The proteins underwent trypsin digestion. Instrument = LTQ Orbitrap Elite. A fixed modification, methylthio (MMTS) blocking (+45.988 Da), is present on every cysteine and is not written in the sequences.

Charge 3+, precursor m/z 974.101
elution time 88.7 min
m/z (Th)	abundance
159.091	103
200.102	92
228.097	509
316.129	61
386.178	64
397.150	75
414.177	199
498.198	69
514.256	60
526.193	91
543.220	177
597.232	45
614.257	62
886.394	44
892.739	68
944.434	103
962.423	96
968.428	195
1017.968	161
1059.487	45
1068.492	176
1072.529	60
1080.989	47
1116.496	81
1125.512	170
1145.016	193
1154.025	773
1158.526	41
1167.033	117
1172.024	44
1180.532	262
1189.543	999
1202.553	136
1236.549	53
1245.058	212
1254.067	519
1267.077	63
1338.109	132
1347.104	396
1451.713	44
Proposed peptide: not identified
Observed mass: 2919.281 Da